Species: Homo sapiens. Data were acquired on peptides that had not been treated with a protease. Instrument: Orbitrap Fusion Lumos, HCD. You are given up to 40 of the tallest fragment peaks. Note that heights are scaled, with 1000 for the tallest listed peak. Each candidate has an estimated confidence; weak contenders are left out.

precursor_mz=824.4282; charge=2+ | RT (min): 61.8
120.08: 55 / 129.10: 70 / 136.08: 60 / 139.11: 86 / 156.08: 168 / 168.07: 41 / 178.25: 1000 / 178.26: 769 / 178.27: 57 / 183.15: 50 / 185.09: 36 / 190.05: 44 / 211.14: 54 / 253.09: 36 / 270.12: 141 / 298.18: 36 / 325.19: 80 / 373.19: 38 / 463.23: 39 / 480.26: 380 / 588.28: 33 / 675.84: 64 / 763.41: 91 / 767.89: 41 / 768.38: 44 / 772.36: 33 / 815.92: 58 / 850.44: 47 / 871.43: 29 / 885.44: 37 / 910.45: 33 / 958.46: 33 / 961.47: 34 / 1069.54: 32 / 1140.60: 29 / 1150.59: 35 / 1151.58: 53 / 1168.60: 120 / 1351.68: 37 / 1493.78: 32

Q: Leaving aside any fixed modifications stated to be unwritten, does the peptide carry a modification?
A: No, none to report.

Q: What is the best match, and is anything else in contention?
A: LPSPFQQSPSVPLNH (0.99)

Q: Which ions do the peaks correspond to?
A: imm. F (120.08), y1 (156.08), a2 (183.15), b2 (211.14), y2-17 (253.09), y2 (270.12), b3 (298.18), internal-PLN (325.19), internal-PFQ (373.19), y4-17 (463.23), y4 (480.26), internal-PFQQS (588.28), y12(2+) (675.84), y7 (763.41), y14(2+) (767.89), y14(2+) 13C (768.38), parent-17(2+) (815.92), y8 (850.44), b8 (885.44), y9-17 (961.47), b10 (1069.54), a11 (1140.60), b11-18 (1150.59), b11 (1168.60)

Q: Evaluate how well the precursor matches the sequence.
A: m/z calculated: 824.4281. Resulting error: +0.1 ppm.

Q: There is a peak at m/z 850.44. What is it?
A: For m/z 850.44, the assignment is y8: the last 8 residues (SPSVPLNH), charge 1+.

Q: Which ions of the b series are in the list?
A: b2, b3, b8, b10 and b11.

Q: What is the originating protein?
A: Neurogenic locus notch homolog protein 1 (NOTCH1, P46531), residues 2219 to 2233.